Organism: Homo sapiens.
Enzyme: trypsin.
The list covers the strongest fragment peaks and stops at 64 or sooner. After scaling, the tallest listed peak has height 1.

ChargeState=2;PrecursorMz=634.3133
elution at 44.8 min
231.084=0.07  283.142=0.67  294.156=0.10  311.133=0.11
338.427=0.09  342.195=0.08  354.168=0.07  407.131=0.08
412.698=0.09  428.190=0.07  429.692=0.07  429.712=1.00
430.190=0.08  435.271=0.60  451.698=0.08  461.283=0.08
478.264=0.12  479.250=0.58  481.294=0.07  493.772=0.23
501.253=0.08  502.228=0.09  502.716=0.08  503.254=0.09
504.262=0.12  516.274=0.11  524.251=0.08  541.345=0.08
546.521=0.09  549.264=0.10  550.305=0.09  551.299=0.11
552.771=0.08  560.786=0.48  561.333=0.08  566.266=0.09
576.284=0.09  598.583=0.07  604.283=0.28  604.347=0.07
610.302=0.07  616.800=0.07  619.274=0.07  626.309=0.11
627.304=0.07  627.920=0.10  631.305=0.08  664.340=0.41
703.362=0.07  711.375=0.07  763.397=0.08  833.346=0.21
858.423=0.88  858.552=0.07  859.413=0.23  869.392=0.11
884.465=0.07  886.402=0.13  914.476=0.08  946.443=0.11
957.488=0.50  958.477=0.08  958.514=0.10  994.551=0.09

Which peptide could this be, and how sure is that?
FYVH[+57.0215]NDIFR - high, 90%

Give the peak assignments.
y3	435.27
y4	550.31
y5	664.34
y6	858.42
y6 2+	429.71
y7	957.49
y7 2+	479.25
y8 2+	560.79
b4	604.28
b6	833.35
b7	946.44
a2	283.14
int(VH[+57.0215])	294.16

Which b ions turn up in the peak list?
b4, b6 and b7.